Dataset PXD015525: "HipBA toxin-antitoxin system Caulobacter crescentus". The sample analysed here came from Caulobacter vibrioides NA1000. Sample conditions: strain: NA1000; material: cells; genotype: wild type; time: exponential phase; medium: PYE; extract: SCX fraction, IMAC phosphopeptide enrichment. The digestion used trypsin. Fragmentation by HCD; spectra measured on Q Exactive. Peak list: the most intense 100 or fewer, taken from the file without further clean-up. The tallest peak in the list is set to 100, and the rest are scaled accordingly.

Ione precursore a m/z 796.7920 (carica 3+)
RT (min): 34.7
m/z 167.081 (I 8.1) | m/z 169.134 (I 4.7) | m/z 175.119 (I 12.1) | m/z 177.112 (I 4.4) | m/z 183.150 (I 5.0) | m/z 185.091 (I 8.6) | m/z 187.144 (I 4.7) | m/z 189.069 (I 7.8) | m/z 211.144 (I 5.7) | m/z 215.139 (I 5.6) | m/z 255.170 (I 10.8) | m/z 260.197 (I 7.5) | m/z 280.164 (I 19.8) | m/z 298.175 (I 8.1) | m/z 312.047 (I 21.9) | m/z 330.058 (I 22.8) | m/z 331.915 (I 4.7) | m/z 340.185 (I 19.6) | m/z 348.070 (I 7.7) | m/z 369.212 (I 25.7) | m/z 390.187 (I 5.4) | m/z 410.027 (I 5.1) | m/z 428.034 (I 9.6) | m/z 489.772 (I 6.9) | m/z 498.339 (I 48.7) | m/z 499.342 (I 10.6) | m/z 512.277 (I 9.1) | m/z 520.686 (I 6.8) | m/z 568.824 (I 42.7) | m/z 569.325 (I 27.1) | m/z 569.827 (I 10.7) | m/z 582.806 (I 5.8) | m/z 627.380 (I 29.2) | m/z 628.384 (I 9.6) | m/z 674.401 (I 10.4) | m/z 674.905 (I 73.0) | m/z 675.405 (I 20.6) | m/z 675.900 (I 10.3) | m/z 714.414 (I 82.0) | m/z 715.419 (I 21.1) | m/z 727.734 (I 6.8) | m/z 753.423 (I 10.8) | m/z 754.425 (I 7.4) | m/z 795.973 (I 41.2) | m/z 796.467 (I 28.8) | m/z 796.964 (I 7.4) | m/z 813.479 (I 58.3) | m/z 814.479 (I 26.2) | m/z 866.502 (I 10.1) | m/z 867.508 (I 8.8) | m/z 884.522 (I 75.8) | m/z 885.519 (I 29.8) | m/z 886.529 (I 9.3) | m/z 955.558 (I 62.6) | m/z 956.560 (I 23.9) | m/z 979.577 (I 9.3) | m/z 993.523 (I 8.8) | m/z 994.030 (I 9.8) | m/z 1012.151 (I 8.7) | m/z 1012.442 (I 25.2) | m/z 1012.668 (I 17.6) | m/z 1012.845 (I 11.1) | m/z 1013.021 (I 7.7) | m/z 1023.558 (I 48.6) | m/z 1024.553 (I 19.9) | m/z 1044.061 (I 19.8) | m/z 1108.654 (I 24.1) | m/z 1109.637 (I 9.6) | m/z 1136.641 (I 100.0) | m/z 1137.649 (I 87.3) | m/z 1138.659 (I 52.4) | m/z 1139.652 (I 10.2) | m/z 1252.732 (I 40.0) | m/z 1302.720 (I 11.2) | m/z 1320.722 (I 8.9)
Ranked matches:
1. [+27.9949]-ILAQLGRENLPSIAAVSEPILR, leaning, 70%
Peak annotations: 167.08 = int PS-H2O; 175.12 = y1; 183.15 = int LP-CO; 185.09 = int PS; 211.14 = int LP; 255.17 = b2; 280.16 = int LPS-H2O; 298.18 = int LPS; 340.19 = int EPI; 369.21 = int PSIA; 498.34 = y4; 499.34 = y4+i; 512.28 = b9²⁺; 568.82 = b10²⁺; 569.33 = b10²⁺+i; 569.83 = b10²⁺+2i; 627.38 = y5; 628.38 = y5+i; 674.40 = y13-H2O²⁺; 714.41 = y6; 715.42 = y6+i; 813.48 = y7; 814.48 = y7+i; 866.50 = y8-H2O; 867.51 = y8-H2O+i; 884.52 = y8; 885.52 = y8+i; 886.53 = y8+2i; 955.56 = y9; 956.56 = y9+i; 1023.56 = b9; 1024.55 = b9+i; 1136.64 = b10; 1137.65 = b10+i; 1138.66 = b10+2i; 1139.65 = b10+3i; 1252.73 = y12; 1302.72 = b12-H2O; 1320.72 = b12